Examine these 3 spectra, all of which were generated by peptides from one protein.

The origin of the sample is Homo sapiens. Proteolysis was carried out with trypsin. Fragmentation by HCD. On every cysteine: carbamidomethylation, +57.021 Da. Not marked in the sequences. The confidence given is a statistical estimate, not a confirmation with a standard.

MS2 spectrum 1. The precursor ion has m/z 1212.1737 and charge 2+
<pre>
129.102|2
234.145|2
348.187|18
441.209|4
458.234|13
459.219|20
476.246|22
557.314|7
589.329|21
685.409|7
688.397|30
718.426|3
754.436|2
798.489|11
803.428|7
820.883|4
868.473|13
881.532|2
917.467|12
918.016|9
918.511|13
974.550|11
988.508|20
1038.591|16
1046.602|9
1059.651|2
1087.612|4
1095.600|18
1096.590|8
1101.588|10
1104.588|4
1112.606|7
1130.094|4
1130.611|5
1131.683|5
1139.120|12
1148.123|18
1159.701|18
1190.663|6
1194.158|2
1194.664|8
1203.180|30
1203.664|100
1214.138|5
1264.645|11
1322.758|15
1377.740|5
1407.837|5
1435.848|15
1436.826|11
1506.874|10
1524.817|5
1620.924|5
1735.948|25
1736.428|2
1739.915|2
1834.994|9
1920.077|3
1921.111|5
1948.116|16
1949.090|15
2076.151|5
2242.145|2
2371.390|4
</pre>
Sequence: AKSNRKLTFLYLANDVIQNSK
Assignment confidence: firm, 99%
Fragment matches:
y(2)+: 234.145
y(3)+: 348.187
y(4)+: 476.246
y(5)+: 589.329
y(6)+: 688.397
y(7)+: 803.428
y(8)+: 917.467
y(9)+: 988.508
y(10)+: 1101.588
y(11)+: 1264.645
y(12)+: 1377.740
y(13)+: 1524.817
y(19)++: 1112.606
b(5)+: 557.314
b(6)+: 685.409
b(7)+: 798.489
b(9)+: 1046.602
b(10)+: 1159.701
b(11)+: 1322.758
b(12)+: 1435.848
b(12)++: 718.426
b(13)+: 1506.874
b(14)+: 1620.924
b(15)+: 1735.948
b(15)++: 868.473
b(16)+: 1834.994
b(16)++: 918.016
b(17)+: 1948.116
b(17)++: 974.550
b(18)+: 2076.151
b(18)++: 1038.591
b(19)++: 1095.600
b(20)++: 1139.120
y(1)-H2O+: 129.102
y(4)-H2O+: 458.234
y(4)-NH3+: 459.219
b(8)-H2O+: 881.532
b(20)-H2O++: 1130.094
b(20)-NH3++: 1130.611
a(12)+: 1407.837
p-H2O++: 1203.180
p-NH3++: 1203.664
b(16)++ M+1: 918.511

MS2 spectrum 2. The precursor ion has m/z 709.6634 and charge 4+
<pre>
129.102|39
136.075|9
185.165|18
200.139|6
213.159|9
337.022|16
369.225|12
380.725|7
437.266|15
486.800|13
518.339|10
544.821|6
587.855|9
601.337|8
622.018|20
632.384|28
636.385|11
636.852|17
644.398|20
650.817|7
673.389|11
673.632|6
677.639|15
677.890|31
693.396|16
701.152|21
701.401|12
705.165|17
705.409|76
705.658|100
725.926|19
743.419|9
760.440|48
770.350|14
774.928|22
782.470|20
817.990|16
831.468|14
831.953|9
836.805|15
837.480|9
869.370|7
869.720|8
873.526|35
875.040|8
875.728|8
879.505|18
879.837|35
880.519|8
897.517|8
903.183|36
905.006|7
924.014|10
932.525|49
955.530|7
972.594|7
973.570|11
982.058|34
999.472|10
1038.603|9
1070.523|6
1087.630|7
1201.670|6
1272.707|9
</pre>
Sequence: KAKSNRKLTFLYLANDVIQNSKRK
Assignment confidence: firm, 99%
Fragment matches:
y(4)+: 518.339
y(5)+: 632.384
y(6)+: 760.440
y(6)++: 380.725
y(7)+: 873.526
y(7)++: 437.266
y(8)+: 972.594
y(8)++: 486.800
y(9)+: 1087.630
y(10)+: 1201.670
y(10)++: 601.337
y(11)+: 1272.707
y(11)++: 636.852
y(12)++: 693.396
y(13)++: 774.928
y(14)++: 831.468
y(15)++: 905.006
y(16)++: 955.530
y(21)+++: 836.805
y(22)+++: 879.505
y(23)+++: 903.183
y(23)++++: 677.639
b(2)+: 200.139
b(10)++: 587.855
b(11)++: 644.398
b(12)++: 725.926
b(13)++: 782.470
b(14)++: 817.990
b(16)++: 932.525
b(16)+++: 622.018
b(17)++: 982.058
b(18)++: 1038.603
y(1)-H2O+: 129.102
y(6)-NH3+: 743.419
b(16)-NH3++: 924.014
p-H2O++++: 705.165
p-NH3++++: 705.409
int. VI-CO: 185.165
int. VI: 213.159
immonium Y: 136.075
y(23)++++ M+1: 677.890
p-NH3++++ M+1: 705.658
y(22)+++ M+1: 879.837

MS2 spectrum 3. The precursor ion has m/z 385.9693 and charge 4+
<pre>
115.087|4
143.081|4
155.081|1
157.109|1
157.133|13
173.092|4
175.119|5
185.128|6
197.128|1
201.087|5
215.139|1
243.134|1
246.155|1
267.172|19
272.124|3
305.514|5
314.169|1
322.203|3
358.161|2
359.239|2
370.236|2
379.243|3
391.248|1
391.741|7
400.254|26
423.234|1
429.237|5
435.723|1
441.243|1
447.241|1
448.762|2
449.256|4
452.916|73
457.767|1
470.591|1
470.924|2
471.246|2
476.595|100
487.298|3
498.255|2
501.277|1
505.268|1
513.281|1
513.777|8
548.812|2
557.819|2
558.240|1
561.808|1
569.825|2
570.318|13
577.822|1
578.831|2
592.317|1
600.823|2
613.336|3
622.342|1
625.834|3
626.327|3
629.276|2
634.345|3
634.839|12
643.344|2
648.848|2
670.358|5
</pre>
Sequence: LAAELEDRRQLAR
Assignment confidence: firm, 99%
Fragment matches:
y(1)+: 175.119
y(2)+: 246.155
y(3)+: 359.239
y(4)+: 487.298
y(5)++: 322.203
y(5)+++: 215.139
y(6)++: 400.254
y(6)+++: 267.172
y(7)++: 457.767
y(7)+++: 305.514
y(9)++: 578.831
y(10)+++: 429.237
y(11)+++: 452.916
y(12)+++: 476.595
b(2)+: 185.128
y(1)-H2O+: 157.109
y(6)-NH3++: 391.741
y(7)-H2O++: 448.762
y(7)-NH3++: 449.256
y(8)-H2O++: 513.281
y(8)-NH3++: 513.777
y(9)-H2O++: 569.825
y(9)-NH3++: 570.318
y(10)-H2O++: 634.345
y(10)-NH3++: 634.839
y(11)-NH3++: 670.358
a(2)+: 157.133
int. AA-CO: 115.087
int. AA: 143.081
int. AE-CO: 173.092
int. AE: 201.087
int. EL: 243.134
int. AAE: 272.124
int. AEL: 314.169
int. LED: 358.161

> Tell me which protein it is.
Regulation of nuclear pre-mRNA domain-containing protein 1B (RPRD1B, Q9NQG5).

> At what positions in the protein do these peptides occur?
KAKSNRKLTFLYLANDVIQNSKRK (50-73), AKSNRKLTFLYLANDVIQNSK (51-71), LAAELEDRRQLAR (244-256).

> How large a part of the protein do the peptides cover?
Sequence coverage: 37/326 residues, 11%.